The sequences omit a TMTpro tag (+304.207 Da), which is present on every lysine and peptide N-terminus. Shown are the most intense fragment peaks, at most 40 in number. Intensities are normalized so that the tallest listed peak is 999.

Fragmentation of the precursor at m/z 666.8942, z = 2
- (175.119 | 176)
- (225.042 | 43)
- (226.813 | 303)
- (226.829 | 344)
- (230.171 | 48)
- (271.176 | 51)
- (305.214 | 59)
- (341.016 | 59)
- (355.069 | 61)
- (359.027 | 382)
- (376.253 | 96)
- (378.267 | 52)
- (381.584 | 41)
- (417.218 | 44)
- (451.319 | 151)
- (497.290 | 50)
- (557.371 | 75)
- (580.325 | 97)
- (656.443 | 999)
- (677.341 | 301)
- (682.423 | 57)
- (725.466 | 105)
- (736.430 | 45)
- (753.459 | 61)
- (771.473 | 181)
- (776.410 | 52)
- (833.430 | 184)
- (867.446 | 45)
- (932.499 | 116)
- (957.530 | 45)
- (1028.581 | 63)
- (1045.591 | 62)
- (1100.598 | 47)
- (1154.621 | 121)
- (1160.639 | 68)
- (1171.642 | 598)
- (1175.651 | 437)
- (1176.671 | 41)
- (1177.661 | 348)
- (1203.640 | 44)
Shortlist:
1. AGEN[Deamidated]VGVLLR (near certain)
Modifications: deamidation on N4
Theoretical neutral mass: 1331.7734 Da
Matched intensity: 39%
Bonds covered: 8 of 9
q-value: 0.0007
Order taken from the database: G2-E3
Ion assignments:
175.119 y1
271.176 y2-NH3
305.214 cleaved tag
376.253 b1
557.371 y5
656.443 y6
677.341 b4
771.473 y7
776.410 b5
833.430 b6
932.499 b7
957.530 y9
1045.591 b8

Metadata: The digest was prepared with trypsin. Measurements were performed with Orbitrap Fusion Lumos as the instrument.